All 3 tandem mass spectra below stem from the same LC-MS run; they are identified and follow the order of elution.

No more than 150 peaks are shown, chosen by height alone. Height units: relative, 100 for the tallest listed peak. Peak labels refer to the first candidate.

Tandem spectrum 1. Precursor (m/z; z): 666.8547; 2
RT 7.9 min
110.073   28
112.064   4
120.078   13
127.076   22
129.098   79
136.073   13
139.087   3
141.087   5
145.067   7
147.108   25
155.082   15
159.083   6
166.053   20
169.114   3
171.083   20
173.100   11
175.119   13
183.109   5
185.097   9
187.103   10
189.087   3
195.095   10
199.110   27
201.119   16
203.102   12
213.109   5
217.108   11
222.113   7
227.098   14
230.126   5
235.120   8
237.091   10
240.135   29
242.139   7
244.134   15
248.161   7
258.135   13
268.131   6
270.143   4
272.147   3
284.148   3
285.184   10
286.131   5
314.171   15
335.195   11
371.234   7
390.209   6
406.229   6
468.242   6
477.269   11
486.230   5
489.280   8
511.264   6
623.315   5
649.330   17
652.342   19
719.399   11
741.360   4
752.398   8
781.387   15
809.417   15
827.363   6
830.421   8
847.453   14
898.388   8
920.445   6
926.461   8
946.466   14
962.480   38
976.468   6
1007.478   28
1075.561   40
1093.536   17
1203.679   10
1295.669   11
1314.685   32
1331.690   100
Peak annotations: 248.161 is y2; 335.195 is y3; 406.229 is y4; 477.269 is y5; 719.399 is y7; 847.453 is y8; 962.480 is y9; 1075.561 is y10; 1203.679 is y11; 371.234 is b3; 830.421 is y8-NH3; 240.135 is b2-H2O; 468.242 is b4-H2O
Candidates, best first:
* EKLDQEIAASTK (very strong, 99%)

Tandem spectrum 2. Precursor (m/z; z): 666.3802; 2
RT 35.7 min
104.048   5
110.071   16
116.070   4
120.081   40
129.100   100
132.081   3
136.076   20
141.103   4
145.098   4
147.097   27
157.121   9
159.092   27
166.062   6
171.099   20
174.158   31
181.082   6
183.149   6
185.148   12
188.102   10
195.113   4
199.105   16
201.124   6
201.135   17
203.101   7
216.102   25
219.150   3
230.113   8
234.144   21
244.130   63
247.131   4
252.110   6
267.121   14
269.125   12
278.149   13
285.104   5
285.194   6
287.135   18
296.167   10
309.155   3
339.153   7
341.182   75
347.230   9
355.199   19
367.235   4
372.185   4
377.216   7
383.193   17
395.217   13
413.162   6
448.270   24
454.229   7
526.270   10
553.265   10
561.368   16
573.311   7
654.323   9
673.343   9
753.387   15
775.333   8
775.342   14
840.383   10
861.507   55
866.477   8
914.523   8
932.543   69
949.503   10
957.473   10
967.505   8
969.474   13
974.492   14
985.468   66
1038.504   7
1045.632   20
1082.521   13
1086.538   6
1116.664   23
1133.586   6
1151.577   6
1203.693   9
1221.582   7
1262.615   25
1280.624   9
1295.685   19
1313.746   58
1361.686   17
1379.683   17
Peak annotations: 234.144 is y2; 347.230 is y3; 448.270 is y4; 561.368 is y5; 861.507 is y8; 932.543 is y9; 1045.632 is y10; 1116.664 is y11; 1203.693 is y12; 216.102 is b2; 287.135 is b3; 914.523 is y9-H2O; 269.125 is b3-H2O; 383.193 is b4-NH3; 454.229 is b5-NH3; 654.323 is b7-H2O; 753.387 is b8-H2O; 866.477 is b9-H2O; 188.102 is a2
Candidates, best first:
* QSALASNVLTLSK (very strong, 99%)

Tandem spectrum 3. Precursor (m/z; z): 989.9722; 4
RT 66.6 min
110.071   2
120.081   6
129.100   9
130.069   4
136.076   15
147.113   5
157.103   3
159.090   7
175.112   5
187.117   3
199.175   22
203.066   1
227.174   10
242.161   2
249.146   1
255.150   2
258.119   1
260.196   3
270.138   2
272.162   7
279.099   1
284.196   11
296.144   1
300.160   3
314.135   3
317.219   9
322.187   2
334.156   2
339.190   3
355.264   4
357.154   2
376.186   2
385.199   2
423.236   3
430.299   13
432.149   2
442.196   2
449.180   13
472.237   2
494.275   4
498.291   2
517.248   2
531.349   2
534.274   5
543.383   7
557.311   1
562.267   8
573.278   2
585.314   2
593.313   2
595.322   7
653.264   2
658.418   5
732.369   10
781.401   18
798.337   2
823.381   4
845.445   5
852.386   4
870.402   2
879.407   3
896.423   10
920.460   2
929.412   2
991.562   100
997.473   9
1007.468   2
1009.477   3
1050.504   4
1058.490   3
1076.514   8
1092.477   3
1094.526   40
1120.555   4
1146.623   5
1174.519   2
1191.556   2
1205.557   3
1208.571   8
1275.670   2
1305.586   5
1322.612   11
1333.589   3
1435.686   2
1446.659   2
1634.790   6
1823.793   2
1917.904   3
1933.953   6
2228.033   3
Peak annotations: 322.187 is y2; 423.236 is y3; 494.275 is y4; 595.322 is y5; 781.401 is y6; 896.423 is y7; 997.473 is y8; 1094.526 is y9; 1208.571 is y10; 1322.612 is y11; 1435.686 is y12; 227.174 is b2; 284.196 is b3; 498.291 is b5; 585.314 is b6; 879.407 is y7-NH3; 1076.514 is y9-H2O; 1191.556 is y10-NH3; 1305.586 is y11-NH3; 1007.468 is b19-NH3^2; 2228.033 is b21-H2O; 203.066 is internal DS; 314.135 is internal PTD; 110.071 is H immonium; 120.081 is F immonium; 136.076 is Y immonium; 159.090 is W immonium
Candidates, best first:
* IIGVDSPDGSTFQLYGHNENTYLINNPTDWTATFR (strong, 90%)

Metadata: The peptides come from proteins digested with trypsin.